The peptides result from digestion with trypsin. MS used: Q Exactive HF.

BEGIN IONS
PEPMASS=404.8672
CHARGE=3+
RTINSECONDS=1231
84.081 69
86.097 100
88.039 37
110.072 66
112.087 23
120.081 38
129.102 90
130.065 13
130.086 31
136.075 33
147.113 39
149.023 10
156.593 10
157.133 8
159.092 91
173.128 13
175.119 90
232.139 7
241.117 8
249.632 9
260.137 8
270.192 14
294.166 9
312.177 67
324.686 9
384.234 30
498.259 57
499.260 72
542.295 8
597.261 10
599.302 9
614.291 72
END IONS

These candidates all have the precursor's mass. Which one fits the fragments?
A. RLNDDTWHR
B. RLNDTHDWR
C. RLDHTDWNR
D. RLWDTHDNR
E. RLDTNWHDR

It is A, RLNDDTWHR.

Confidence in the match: 99%
Interpreted peaks:
L/I immonium 86.097
D immonium 88.039
H immonium 110.072
R-NH3 immonium 112.087
y2++ 156.593
W immonium 159.092
y1+ 175.119
y3-NH3++ 241.117
y3++ 249.632
b2+ 270.192
y2-H2O+ 294.166
y2+ 312.177
b3+ 384.234
y3+ 498.259
b4+ 499.260
b5-NH3+ 597.261
y4+ 599.302
b5+ 614.291